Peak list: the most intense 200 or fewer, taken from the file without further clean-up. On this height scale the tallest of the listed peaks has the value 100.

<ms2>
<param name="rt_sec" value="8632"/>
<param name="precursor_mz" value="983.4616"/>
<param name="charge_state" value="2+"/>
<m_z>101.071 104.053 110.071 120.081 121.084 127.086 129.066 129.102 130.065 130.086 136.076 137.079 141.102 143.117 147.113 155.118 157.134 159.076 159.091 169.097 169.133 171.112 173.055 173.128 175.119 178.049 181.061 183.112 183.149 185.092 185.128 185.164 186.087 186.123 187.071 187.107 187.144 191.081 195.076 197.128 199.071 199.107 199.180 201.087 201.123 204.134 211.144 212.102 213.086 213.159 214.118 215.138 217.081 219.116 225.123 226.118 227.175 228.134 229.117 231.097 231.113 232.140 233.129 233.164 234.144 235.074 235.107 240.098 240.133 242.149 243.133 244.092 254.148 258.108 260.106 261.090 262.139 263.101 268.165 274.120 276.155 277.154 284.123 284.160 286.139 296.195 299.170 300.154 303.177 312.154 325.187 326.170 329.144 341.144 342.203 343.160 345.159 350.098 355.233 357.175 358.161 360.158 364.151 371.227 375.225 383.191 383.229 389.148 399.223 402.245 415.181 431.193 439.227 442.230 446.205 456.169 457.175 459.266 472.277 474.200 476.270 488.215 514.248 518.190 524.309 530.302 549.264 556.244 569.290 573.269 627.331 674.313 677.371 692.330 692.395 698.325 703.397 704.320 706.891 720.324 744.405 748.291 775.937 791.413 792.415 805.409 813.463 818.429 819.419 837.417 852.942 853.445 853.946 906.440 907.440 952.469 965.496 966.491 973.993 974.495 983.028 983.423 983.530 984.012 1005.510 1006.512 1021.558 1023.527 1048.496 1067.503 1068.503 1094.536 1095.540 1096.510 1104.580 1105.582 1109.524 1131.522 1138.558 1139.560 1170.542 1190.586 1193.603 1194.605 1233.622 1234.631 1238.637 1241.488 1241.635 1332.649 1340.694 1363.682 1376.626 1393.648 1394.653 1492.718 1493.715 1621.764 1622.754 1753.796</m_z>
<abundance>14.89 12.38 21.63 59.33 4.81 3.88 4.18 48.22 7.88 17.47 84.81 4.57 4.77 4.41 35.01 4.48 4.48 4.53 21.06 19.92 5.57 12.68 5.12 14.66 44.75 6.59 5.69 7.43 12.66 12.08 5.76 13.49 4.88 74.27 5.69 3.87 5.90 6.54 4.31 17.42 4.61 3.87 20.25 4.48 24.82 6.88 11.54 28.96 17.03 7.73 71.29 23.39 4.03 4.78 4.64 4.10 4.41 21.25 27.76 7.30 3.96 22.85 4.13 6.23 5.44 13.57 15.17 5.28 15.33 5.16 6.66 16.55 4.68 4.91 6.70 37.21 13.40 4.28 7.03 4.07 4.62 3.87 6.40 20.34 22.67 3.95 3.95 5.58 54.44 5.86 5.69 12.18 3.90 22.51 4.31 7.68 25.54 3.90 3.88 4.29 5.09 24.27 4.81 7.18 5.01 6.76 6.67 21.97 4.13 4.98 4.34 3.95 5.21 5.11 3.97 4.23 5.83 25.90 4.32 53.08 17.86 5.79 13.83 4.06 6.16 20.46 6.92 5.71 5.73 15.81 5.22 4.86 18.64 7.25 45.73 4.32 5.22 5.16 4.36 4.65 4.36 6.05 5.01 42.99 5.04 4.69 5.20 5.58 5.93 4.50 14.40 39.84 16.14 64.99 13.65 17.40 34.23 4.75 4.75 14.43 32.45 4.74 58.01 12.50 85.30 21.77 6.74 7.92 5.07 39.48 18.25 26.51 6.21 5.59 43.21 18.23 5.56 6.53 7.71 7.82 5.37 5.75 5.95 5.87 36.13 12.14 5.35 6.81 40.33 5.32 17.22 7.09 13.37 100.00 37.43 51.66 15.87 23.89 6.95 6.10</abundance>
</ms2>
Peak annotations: 101.071 [AG-CO internal], 104.053 [immonium M], 120.081 [immonium F], 121.084 [immonium F isotope], 129.066 [AG internal], 143.117 [VA-CO internal], 171.112 [VA internal], 175.119 [y_1], 186.123 [a_2], 201.123 [EV-CO internal], 214.118 [b_2], 228.134 [AGV internal], 229.117 [EV internal], 232.140 [y_2], 260.106 [VC[+57.0215] internal], 261.090 [ME internal], 299.170 [AGVA internal], 303.177 [y_3], 329.144 [VS[+27.9949]N internal], 345.159 [b_3], 360.158 [VME internal], 389.148 [EVC[+57.0215] internal], 402.245 [y_4], 446.205 [a_4], 457.175 [b_4-NH3], 459.266 [y_5], 474.200 [b_4], 488.215 [VC[+57.0215]EV internal], 518.190 [EVC[+57.0215]E internal], 530.302 [y_6], 556.244 [b_5-NH3], 573.269 [b_5], 677.371 [y_7], 791.413 [y_8], 792.415 [y_8 isotope], 906.440 [y_9], 907.440 [y_9 isotope], 1005.510 [y_10], 1006.512 [y_10 isotope], 1104.580 [y_11], 1105.582 [y_11 isotope], 1233.622 [y_12], 1234.631 [y_12 isotope], 1376.626 [y_13-NH3], 1393.648 [y_13], 1394.653 [y_13 isotope], 1492.718 [y_14], 1493.715 [y_14 isotope], 1621.764 [y_15], 1622.754 [y_15 isotope]
Best hit: NVMEVC[+57.0215]EVVS[+27.9949]NFAGVAGR
Confidence: 0.90
Not ruled out: none close
PTMs: carbamidomethylation on C6 and formylation on S10
Molecular formula: C82H132N24O28S2
Error: +0.1 ppm
Explained intensity: 45%
Cleavages seen: 16 of 17
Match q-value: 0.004
Observed mass: 1964.909 Da
Residues the ladder does not order: N1-V2

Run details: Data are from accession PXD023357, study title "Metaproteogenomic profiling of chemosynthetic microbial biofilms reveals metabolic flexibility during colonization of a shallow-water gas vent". Sample conditions: organism: microbial mat metagenome (Epsilon- and Gammaproteobacteria); material: filamentous microbial biofilm; setting: shallow-water marine gas vent, about 3 m depth; extract: total protein, Laemmli buffer and urea, in-gel trypsin digest; method: label-free nanoLC-MS/MS, C18, Q Exactive HF, data-dependent acquisition. Protease used: trypsin.